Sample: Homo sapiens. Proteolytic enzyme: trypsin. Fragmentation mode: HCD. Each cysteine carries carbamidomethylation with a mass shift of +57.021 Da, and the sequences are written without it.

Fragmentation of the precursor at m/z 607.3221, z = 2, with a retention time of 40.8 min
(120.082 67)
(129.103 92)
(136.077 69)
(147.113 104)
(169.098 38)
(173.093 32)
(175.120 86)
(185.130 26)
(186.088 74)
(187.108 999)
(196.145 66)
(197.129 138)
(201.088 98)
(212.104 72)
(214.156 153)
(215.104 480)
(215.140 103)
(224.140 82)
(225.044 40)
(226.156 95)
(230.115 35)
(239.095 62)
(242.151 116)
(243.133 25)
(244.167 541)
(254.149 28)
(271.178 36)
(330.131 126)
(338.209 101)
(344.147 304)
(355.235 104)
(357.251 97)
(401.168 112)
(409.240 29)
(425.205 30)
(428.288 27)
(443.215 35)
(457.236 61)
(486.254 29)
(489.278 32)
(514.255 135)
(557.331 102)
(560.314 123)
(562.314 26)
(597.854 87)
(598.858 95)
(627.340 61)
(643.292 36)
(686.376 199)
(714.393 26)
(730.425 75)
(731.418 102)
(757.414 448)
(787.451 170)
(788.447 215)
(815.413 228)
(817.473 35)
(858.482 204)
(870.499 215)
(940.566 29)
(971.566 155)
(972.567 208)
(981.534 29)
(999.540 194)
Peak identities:
ion	m/z
y1	147.113
y2	244.167
y3	357.251
y4	428.288
y5	557.331
y6	686.376
y7	757.414
y8	870.499
y9	999.540
b2	215.104
b3	344.147
b4	457.236
y1-H2O	129.103
y2-H2O	226.156
y9-H2O	981.534
a2	187.108
internal AE-CO	173.093
internal LA	185.130
internal AE	201.088
internal EL-CO	215.140
internal EL	243.133
internal AEE	330.131
internal AEEA	401.168
internal ELAE	443.215
Shortlist:
- DVELAEEALPK, 0.99
Chemical formula: C53H88N12O20 | Mass error: +4.8 ppm | Explained intensity: 56% | Cleavages seen: 9 of 10 | Source protein: Tumor necrosis factor (TNF, P01375) | Protein positions: 9-19 | Species: Homo sapiens | Neutral mass: 1212.630 Da